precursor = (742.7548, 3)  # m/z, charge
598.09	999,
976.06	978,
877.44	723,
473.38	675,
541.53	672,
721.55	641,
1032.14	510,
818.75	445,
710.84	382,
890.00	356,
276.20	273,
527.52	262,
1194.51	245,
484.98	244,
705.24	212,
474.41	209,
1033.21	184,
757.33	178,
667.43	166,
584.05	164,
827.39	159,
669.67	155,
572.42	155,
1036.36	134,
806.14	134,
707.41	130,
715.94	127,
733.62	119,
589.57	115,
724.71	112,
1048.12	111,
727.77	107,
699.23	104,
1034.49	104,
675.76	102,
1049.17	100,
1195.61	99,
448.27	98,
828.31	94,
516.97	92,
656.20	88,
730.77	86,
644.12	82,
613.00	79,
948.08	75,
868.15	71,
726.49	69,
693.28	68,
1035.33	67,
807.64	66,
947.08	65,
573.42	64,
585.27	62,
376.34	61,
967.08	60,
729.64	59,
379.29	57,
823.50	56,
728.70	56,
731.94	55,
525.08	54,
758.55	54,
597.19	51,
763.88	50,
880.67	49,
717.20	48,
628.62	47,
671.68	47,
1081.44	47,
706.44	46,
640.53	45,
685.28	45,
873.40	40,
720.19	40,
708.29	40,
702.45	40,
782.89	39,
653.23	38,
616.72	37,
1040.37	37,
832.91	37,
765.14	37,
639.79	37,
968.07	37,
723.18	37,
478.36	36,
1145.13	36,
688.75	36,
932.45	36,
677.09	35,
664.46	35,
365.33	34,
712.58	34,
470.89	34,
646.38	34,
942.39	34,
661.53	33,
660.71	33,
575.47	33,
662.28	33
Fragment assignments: 276.20 y2, 448.27 y4, 484.98 b5++, 516.97 y10++, 541.53 b6++, 598.09 b7++, 644.12 b2 or y6-H2O, 646.38 b8++, 710.84 b9++, 757.33 b3, 806.14 y8, 890.00 b13++, 976.06 b15++, 1032.14 y10, 1033.21 y10 M+1, 1081.44 b6, 1194.51 b7, 1195.61 b7 M+1
Hits:
1. (tmt)-GK(tmt)IPNLLPEGSVDGDTR, 0.99
Modifications: a TMT 6/10/11-plex tag on the N-terminus and a TMT 6/10/11-plex tag on K2; Chemical formula: C91[13C]8H166N24[15N]2O31; Cleavages seen: 8 of 16; Precursor neutral mass: 2225.243 Da; Order not shown by the fragments: G1-I3, P4-N5, G10-D13, G14-D15, T16-R17

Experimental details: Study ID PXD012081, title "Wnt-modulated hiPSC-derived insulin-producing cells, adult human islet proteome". Derived from Homo sapiens. The sample: run type: fraction series; material: hiPSC-derived pancreatic endocrine cells and adult pancreatic islets (mixed in TMT pool); extract: basic pH reversed-phase peptide fraction. Digestion was done with trypsin. Fragmentation was carried out by CID, with Orbitrap Fusion as the instrument. Fragment m/z values are accurate only to about 0.5.